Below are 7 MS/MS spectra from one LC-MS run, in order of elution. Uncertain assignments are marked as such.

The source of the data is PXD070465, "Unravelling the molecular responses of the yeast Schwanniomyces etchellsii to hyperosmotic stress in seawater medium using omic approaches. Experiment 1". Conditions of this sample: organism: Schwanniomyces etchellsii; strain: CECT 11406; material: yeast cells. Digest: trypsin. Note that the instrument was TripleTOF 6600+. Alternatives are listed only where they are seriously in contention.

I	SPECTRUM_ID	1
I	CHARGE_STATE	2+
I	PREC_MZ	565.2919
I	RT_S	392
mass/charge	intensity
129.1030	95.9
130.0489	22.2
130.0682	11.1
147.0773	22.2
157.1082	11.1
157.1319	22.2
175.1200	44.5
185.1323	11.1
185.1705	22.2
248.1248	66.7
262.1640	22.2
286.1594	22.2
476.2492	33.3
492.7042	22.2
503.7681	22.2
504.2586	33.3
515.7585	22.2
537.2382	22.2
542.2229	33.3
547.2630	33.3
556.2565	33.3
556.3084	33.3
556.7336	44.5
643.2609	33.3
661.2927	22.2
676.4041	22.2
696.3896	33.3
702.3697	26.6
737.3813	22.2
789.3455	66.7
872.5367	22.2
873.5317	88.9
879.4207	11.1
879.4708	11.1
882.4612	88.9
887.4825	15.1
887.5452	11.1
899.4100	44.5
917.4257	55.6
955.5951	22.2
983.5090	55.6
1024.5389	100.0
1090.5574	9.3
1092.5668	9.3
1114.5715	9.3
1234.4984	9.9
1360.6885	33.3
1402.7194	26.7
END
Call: VLKPEEGETQ
Confidence in the match: 0.75
Could also be: none close
Peaks accounted for: 130.0489: y1-NH3 | 147.0773: y1 | 248.1248: y2 | 515.7585: y9++ | 643.2609: internal PEEGET | 696.3896: b6 | 882.4612: b8 | 899.4100: y8-H2O | 917.4257: y8 | 983.5090: b9

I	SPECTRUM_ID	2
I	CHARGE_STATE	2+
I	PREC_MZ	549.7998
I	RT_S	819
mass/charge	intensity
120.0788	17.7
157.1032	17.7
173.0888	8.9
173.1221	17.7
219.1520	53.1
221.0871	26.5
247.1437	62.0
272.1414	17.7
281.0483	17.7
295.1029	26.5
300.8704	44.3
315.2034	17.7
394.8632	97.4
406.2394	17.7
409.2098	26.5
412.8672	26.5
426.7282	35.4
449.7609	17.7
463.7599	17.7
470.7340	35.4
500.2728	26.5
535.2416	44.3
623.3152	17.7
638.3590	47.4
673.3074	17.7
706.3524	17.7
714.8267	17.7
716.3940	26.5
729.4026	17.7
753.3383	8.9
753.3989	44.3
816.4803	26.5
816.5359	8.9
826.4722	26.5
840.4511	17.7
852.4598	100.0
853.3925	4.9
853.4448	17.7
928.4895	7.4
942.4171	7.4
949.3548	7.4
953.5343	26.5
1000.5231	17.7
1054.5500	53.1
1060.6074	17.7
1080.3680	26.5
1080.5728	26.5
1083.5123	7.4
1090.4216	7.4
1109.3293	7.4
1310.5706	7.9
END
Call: VFVDTKFSR
Confidence in the match: 0.70
Could also be: none close
Peaks accounted for: 120.0788: imm. F | 219.1520: a2 | 247.1437: b2 | 426.7282: y7++ | 500.2728: y8++ | 638.3590: y5 | 753.3989: y6 | 852.4598: y7

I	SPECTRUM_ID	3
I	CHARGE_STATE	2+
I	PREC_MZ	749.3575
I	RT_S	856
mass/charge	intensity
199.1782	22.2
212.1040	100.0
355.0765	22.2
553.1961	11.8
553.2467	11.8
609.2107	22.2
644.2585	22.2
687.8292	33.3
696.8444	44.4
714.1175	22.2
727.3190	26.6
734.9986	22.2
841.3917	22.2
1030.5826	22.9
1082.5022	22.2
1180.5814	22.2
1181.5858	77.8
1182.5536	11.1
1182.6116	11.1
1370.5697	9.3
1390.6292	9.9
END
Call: no reliable match

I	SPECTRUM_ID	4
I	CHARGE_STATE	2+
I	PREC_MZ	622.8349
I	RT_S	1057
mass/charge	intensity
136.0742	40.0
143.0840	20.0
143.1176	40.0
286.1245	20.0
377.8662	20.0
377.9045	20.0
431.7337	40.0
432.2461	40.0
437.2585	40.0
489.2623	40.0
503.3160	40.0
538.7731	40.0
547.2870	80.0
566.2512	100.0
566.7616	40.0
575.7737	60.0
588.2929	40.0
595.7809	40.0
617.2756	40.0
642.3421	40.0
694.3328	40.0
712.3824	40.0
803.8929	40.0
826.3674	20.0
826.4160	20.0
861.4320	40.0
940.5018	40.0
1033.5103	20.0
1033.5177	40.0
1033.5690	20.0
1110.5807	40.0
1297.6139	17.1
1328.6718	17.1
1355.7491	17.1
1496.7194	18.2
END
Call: unassigned

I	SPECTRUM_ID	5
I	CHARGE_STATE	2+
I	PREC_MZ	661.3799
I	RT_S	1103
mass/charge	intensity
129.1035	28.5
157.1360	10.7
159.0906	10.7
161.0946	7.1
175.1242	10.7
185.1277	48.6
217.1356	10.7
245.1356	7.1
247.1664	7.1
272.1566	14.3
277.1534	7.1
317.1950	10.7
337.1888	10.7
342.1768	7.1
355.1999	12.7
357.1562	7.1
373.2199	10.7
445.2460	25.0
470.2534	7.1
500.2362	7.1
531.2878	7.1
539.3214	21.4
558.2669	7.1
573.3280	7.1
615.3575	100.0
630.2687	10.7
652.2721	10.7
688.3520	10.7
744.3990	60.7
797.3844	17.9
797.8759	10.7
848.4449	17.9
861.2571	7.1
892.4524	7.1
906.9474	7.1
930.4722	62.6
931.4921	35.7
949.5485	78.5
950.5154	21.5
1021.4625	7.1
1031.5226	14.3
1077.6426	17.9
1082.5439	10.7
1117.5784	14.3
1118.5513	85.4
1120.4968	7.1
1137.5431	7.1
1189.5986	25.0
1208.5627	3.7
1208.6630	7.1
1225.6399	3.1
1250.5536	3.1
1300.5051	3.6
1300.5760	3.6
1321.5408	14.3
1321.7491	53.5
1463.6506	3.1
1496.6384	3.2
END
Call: IMKPFSTSVLAK
Confidence in the match: 0.25
Could also be: none close
Peaks accounted for: 129.1035: y1-H2O | 217.1356: a2 | 245.1356: b2 | 373.2199: b3 | 539.3214: y10++ | 892.4524: b8 | 949.5485: y9 | 1077.6426: y10 | 1208.6630: y11

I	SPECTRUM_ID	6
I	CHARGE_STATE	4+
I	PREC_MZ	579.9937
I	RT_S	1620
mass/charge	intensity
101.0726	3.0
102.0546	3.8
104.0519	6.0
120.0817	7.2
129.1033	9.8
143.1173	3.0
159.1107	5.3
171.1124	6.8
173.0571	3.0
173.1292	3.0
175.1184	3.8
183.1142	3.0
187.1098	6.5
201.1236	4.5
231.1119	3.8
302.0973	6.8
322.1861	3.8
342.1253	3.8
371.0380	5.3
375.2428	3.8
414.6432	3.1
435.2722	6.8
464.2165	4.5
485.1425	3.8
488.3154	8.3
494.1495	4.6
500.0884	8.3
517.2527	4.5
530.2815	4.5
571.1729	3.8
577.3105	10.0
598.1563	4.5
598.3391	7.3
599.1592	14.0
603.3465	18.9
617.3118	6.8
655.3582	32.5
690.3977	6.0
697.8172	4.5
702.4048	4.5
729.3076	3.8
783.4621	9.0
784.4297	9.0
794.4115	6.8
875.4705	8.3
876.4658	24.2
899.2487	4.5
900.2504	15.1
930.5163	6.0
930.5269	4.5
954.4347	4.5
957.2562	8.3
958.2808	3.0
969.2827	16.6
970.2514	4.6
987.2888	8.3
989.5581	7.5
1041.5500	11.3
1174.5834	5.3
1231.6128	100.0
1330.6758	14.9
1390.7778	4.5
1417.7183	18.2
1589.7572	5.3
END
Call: none found

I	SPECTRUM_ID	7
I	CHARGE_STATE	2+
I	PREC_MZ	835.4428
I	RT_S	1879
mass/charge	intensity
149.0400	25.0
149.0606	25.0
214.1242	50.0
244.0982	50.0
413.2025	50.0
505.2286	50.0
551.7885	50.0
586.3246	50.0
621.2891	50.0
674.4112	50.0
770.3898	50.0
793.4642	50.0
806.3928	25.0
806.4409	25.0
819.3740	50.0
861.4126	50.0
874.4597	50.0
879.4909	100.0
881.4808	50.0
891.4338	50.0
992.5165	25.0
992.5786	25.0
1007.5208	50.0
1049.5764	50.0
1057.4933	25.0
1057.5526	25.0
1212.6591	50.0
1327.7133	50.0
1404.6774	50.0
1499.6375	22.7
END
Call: LTENYGLSTFGNILK
Confidence in the match: 0.85
Could also be: none close
Peaks accounted for: 621.2891: b5 | 770.3898: y14-NH3++ | 861.4126: b8-NH3 | 879.4909: y8 | 992.5786: y9 | 1212.6591: y11